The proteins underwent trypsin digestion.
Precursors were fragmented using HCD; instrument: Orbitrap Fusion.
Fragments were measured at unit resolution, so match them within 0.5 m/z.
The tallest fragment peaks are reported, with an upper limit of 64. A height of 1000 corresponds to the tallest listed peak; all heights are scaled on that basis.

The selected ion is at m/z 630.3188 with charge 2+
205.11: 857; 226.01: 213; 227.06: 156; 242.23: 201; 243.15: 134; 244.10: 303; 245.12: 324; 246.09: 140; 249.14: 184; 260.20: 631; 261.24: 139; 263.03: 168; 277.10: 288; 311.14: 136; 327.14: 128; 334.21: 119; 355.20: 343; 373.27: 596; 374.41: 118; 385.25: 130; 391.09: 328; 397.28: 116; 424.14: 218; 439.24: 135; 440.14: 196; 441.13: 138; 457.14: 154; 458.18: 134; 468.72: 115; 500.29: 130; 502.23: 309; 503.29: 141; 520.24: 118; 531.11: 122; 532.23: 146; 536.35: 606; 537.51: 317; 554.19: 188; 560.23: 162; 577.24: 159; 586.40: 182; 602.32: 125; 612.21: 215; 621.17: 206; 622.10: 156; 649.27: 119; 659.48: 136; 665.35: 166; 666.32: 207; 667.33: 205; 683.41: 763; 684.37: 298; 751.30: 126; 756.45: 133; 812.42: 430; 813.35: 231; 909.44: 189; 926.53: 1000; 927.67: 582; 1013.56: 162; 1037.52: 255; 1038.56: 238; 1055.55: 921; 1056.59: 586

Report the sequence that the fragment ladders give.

With a charge of 2+, the precursor at m/z 630.3188 amounts to 1258.623 Da as a neutral molecule.

With water plus a proton (19.018) as the starting point, the y ladder from the C-terminus reads:
y2 260.20: +241.18 = perhaps K/Q + L/I (order unknown)
y3 373.27: +113.07 = L/I
y4 536.35: +163.08 = Y
y5 683.41: +147.06 = F
y6 812.42: +129.01 = E
y7 926.53: +114.11 = N
y8 1055.55: +129.02 = E
Gap from the last y ion to MH+: 204.08 = perhaps C + T, or F + G, or G + M(+15.99) (order unknown)

b ions in order from the N-terminus, measured from a proton (1.007):
b2 205.11: +204.10 = perhaps C + T, or F + G, or G + M(+15.99) (order unknown)
b3 334.21: +129.10 = E
b5 577.24: +243.03 = perhaps D + K/Q, or E + N, or G + W, or R + S (order unknown)

Reading, N- to C-terminus: [gap 204.10]ENEFYL[gap 241.18] (unresolved stretches are given as masses). Leu and Ile weigh the same, so both are written L.

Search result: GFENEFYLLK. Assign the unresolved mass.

The gap of 204.10 is GF, calculated 204.090.
The gap of 241.18 is LK, calculated 241.179.
Calculated mass 1258.623 Da; observed 1258.623 Da.

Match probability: 99%
What each peak is: 260.20 = y2; 373.27 = y3; 536.35 = y4; 683.41 = y5; 812.42 = y6; 926.53 = y7; 1055.55 = y8; 205.11 = b2; 334.21 = b3; 577.24 = b5; 242.23 = y2-H2O; 355.20 = y3-H2O; 909.44 = y7-NH3; 1037.52 = y8-H2O; 560.23 = b5-NH3; 621.17 = prec-H2O^2; 374.41 = y3 iso1; 684.37 = y5 iso1; 813.35 = y6 iso1; 927.67 = y7 iso1; 1056.59 = y8 iso1